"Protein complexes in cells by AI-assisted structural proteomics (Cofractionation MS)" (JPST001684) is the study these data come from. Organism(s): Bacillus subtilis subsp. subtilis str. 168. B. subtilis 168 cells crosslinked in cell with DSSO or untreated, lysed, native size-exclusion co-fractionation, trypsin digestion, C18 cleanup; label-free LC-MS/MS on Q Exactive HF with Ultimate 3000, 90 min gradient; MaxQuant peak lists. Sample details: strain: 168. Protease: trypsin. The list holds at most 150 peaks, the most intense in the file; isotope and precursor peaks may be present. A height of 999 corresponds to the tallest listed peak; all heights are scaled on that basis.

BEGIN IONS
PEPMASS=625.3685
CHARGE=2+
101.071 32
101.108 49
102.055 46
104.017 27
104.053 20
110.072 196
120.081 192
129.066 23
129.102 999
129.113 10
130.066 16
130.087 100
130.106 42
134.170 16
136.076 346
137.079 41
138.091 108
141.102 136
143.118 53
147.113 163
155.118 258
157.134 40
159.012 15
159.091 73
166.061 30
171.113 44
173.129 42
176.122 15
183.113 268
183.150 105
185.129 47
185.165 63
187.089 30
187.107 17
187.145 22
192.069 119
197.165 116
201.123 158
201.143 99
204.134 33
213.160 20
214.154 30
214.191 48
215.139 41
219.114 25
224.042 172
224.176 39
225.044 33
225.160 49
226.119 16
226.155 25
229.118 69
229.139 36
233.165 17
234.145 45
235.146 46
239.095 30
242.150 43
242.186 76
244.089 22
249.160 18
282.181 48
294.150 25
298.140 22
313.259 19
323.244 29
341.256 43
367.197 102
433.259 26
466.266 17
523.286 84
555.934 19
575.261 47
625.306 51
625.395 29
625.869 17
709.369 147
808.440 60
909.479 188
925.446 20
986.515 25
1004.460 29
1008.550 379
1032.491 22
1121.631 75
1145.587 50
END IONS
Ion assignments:
* 147.113 = y_1 +K
* 367.197 = y_3 +GY
* 466.266 = y_4 +V
* 523.286 = y_5 +G
* 709.369 = y_6 +W
* 808.440 = y_7 +V
* 909.479 = y_8 +T
* 1008.550 = y_9 +V
* 1121.631 = y_10 +I
* 242.186 = b_2 +KI
* 341.256 = b_3 +V
* 129.102 = y_1-H2O
* 130.087 = y_1-NH3
* 224.176 = b_2-H2O
* 225.160 = b_2-NH3
* 323.244 = b_3-H2O
* 101.108 = a_1
* 214.191 = a_2
* 313.259 = a_3
* 136.076 = Y immonium
* 159.091 = W immonium
* 137.079 = Y immonium 13C
Match: KIVTVWGVGYK - 99%
Elemental formula: C61H96N14O14; Calculated mass: 1248.7230 Da; Mass error: -0.5 ppm; Matched intensity: 47%; Cleavages seen: 9 of 10; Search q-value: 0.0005; Source protein: Transcriptional regulatory protein ResD (resD, P35163); Observed mass: 1248.722 Da; Residues whose order the peaks leave open: G9-Y10